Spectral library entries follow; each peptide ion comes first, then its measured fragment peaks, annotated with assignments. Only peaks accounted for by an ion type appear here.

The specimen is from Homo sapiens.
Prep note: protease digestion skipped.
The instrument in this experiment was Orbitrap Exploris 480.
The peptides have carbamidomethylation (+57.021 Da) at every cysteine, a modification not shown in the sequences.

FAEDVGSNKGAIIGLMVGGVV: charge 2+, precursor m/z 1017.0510
102.055 [26%] "imm. E" / 104.053 [25%] "imm. M" / 120.081 [49%] "imm. F"
214.119 [29%] "int VGG" / 313.188 [27%] "y4-H2O" / 430.268 [29%] "y5"
463.184 [25%] "b4" / 561.308 [25%] "y6" / 680.352 [94%] "b14++"
736.893 [100%] "b15++" / 802.416 [47%] "b16++" / 802.915 [50%] "b16++ iso1"
844.500 [23%] "y9" / 851.947 [24%] "b17++" / 852.449 [31%] "b17++ iso1"
908.968 [29%] "b19++" / 909.471 [43%] "b19++ iso1" / 1076.513 [44%] "b11"
1189.598 [68%] "b12" / 1302.671 [70%] "b13" / 1359.697 [29%] "b14"
1472.792 [56%] "b15" / 1603.823 [27%] "b16"
Assignment confidence: high, 90%

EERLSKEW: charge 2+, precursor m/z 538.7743
102.055 [41%] "a1" / 159.092 [55%] "imm. W" / 205.098 [76%] "y1"
316.130 [61%] "y2-H2O" / 427.723 [54%] "b7-H2O++" / 436.728 [84%] "b7++"
474.252 [32%] "y7++" / 529.768 [92%] "p-H2O++" / 597.301 [19%] "b5-H2O"
615.311 [24%] "b5" / 743.407 [100%] "b6" / 844.458 [17%] "a7"
854.436 [27%] "b7-H2O" / 872.449 [94%] "b7"
Assignment confidence: very high, 98%

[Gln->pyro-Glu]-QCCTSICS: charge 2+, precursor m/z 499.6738
106.050 [58%] "y1" / 133.043 [100%] "imm. C(cam)" / 244.076 [19%] "a2"
248.070 [16%] "y2-H2O" / 262.086 [4%] "int CT" / 266.081 [69%] "y2"
272.070 [24%] "b2" / 274.122 [4%] "int IC" / 361.153 [3%] "y3-H2O"
379.166 [3%] "y3" / 432.101 [31%] "b3" / 462.200 [4%] "int CTSI"
505.154 [3%] "a4" / 515.139 [5%] "b4-H2O" / 533.150 [12%] "b4"
602.170 [35%] "b5-H2O" / 620.179 [4%] "b5" / 715.253 [10%] "b6-H2O"
Assignment confidence: very high, 99%

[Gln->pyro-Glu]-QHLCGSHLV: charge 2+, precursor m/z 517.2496
110.071 [34%] "imm. H" / 221.104 [31%] "a2" / 231.170 [13%] "y2"
249.099 [100%] "b2" / 362.183 [34%] "b3" / 393.161 [12%] "b7-H2O++"
402.167 [68%] "b7++" / 458.709 [24%] "b8++" / 494.218 [10%] "a4"
512.283 [21%] "y5" / 522.212 [14%] "b4" / 648.253 [13%] "b6-H2O"
666.262 [9%] "b6" / 672.315 [47%] "y6" / 775.330 [12%] "a7"
803.327 [42%] "b7"
Assignment confidence: very high, 99%